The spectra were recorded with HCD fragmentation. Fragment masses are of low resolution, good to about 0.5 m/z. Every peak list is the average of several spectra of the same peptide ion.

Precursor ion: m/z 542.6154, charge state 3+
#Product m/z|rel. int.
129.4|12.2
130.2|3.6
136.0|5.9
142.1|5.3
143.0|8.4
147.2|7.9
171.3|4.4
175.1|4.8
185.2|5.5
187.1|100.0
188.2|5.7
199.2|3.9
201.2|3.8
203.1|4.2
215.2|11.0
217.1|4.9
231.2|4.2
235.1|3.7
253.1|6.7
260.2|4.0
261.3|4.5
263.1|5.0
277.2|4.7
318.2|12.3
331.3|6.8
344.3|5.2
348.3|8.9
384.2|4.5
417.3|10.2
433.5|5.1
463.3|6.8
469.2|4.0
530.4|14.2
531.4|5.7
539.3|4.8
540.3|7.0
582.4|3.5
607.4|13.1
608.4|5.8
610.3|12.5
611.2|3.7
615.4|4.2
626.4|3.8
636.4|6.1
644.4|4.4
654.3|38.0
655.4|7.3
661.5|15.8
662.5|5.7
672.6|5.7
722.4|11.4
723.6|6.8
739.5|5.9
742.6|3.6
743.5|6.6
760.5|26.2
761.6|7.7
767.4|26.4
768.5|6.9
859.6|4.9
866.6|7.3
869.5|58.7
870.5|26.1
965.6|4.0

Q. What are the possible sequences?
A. DHTDANIVVMLVGNK
Probability: 99%

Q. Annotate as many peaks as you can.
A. 147.2 [y1], 261.3 [y2], 318.2 [y3], 331.3 [y6^2], 384.2 [b7^2], 417.3 [y4], 469.2 [b4], 530.4 [y5], 531.4 [y5 13C], 540.3 [b5], 636.4 [b6-18], 644.4 [y6-17], 654.3 [b6], 655.4 [b6 13C], 661.5 [y6], 662.5 [y6 13C], 743.5 [y7-17], 760.5 [y7], 761.6 [y7 13C], 767.4 [b7], 768.5 [b7 13C], 859.6 [y8], 866.6 [b8], 965.6 [b9]

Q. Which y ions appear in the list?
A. y1, y2, y3, y4, y5, y6, y7 and y8.

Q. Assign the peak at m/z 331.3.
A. m/z 331.3 is assigned as y6^2, that is, the last 6 residues (MLVGNK), charge 2+.